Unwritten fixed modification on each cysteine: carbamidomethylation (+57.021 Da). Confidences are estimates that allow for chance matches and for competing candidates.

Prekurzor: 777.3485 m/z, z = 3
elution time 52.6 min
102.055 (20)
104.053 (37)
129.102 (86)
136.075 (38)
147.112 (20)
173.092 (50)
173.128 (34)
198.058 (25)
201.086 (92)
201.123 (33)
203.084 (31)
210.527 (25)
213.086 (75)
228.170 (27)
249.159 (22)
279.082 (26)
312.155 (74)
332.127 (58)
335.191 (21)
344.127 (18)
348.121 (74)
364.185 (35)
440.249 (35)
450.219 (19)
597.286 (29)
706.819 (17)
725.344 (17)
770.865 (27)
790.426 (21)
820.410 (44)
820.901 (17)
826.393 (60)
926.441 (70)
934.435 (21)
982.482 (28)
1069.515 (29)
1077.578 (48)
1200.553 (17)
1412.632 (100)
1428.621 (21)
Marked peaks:
  147.112 y1 +K
  335.191 y3 +ST
  450.219 y4 +D
  597.286 y5 +F
  725.344 y6 +Q
  826.393 y7 +T
  982.482 y9 +GV
  1069.515 y10 +S
  1200.553 y11 +M
  1412.632 y13 +PD
  706.819 y13++
  770.865 y14++ +K
  926.441 y17++ +PDV
  201.086 b2 +AE
  348.121 b3 +M(ox)
  129.102 y1-H2O
  173.092 a2
  173.128 internal VT-CO
  201.123 internal VT
  213.086 internal PD
  228.170 internal VK
  279.082 internal M(ox)M
  312.155 internal PDV
  344.127 internal MPD
  440.249 internal PDVK
  102.055 imm E
  104.053 imm M
Peptide: AEM(ox)MPDVKPDMSGVTQFDSTK
Est. probability: 50%
Next best: AEMM(ox)PDVKPDMSGVTQFDSTK (confidence 45%)
These differ only in where the modification sits.
Source protein: Microtubule-associated protein futsch-like (LOC116298974, A0A6P8ICI1) | Protein positions: 115-135

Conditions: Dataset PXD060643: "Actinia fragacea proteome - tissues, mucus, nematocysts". The sample analysed here came from Actinia fragacea. Conditions of this sample: extract: SDT buffer protein extract, trypsin digest. Protein cleavage by trypsin. Spectrometer: Q Exactive HF.